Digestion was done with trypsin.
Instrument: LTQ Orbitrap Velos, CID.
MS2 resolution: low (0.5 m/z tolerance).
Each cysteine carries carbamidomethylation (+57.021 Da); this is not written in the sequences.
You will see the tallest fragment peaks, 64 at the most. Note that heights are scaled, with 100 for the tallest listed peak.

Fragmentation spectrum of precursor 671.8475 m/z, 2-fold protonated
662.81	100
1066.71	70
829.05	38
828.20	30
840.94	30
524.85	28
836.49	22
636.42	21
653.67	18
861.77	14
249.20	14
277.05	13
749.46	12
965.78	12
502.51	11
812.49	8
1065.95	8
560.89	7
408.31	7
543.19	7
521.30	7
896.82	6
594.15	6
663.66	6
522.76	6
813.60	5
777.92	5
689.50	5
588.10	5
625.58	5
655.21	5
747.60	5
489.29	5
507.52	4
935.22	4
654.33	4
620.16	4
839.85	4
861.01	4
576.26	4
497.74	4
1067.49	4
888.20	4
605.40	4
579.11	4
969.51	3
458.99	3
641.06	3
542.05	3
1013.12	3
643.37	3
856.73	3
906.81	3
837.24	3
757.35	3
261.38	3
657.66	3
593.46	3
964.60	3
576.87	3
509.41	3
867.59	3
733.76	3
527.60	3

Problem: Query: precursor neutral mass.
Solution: Mass (neutral) 1341.680 Da, computed as (m/z − 1.00728) × 2.

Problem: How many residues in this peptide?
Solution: It contains 12 residues.

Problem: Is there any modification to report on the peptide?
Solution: No modifications to list.

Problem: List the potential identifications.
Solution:
1) YLTESLDLFGGK - almost certain, 99%

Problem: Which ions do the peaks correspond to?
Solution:
- a(2), 249.20
- y(3), 261.38
- b(2), 277.05
- y(4), 408.31
- b(4)-H2O, 489.29
- y(5), 521.30
- y(10)-H2O++, 524.85
- b(5)-H2O, 576.26
- y(6), 636.42
- parent-H2O++, 662.81
- b(6)-H2O, 689.50
- y(7), 749.46
- y(8), 836.49
- y(9), 965.78
- y(10), 1066.71

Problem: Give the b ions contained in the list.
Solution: b2.

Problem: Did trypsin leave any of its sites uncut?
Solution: No.

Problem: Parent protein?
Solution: Alkyl/aryl-sulfatase BDS1 like protein (HYQ45_018334, A0A8I2Z1F0), residues 386 to 397 (not unique: other genes encoding it, 1).

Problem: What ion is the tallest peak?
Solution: Identity of m/z 662.81: parent-H2O++ - the whole peptide after loss of water.